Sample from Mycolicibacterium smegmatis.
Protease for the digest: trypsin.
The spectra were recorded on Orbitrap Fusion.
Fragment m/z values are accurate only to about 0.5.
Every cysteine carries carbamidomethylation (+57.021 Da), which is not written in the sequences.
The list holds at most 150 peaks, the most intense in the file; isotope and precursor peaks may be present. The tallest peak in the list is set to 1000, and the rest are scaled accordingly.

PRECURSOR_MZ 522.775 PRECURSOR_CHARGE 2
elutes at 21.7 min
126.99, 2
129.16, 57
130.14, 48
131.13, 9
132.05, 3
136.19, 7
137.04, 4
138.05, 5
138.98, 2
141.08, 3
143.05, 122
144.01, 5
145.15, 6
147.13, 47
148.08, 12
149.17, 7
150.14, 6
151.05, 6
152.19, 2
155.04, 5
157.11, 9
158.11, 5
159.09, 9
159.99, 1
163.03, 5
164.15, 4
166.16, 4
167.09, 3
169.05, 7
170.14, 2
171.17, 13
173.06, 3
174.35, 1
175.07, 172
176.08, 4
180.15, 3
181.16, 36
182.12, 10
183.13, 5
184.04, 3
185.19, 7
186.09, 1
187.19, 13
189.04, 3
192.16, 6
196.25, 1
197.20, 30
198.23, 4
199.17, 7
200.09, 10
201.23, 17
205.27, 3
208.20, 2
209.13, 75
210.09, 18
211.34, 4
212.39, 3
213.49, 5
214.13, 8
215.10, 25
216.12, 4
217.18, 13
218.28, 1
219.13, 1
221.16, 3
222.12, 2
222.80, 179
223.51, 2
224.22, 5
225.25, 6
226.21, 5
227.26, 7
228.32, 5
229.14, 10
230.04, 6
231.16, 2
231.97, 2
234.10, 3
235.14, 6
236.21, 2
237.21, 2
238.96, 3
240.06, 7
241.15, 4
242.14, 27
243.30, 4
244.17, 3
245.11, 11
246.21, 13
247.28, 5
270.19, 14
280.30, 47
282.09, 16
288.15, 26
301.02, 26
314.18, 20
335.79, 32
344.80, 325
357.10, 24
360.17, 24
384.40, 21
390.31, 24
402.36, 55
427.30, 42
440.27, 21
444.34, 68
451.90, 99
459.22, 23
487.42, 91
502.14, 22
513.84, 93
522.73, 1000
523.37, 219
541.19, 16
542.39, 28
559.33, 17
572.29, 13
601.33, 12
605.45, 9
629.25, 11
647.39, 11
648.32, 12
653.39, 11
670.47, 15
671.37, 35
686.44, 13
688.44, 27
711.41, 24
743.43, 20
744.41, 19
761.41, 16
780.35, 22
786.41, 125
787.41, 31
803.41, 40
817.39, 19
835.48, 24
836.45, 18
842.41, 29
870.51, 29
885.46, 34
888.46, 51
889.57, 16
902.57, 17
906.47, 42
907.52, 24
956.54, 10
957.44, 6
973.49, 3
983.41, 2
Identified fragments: y1 at 175.07 | y3 at 444.34 | y4 at 559.33 | y4++ at 280.30 | y5 at 688.44 | y5++ at 344.80 | y6 at 803.41 | y6++ at 402.36 | y7 at 902.57 | y7++ at 451.90 | y8++ at 487.42 | b2 at 143.05 | b3 at 242.14 | b4 at 357.10 | b6 at 601.33 | b8 at 870.51 | y1-H2O at 157.11 | y2-NH3 at 314.18 | y3-NH3 at 427.30 | y4-NH3 at 542.39 | y5-NH3 at 671.37 | y5-H2O++ at 335.79 | y6-NH3 at 786.41 | y7-NH3 at 885.46 | y8-NH3 at 956.54 | a3 at 214.13 | a8 at 842.41 | prec-H2O++ at 513.84 | y6-NH3 iso1 at 787.41 | y8-NH3 iso1 at 957.44
Best hit: AAVDEDIRR
Estimated probability: 99%
Modifications: none
Bond coverage: 7 of 8
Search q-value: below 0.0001
Protein: Short chain dehydrogenase (MSMEG_3426, A0QXU2)
Measured neutral mass: 1043.535 Da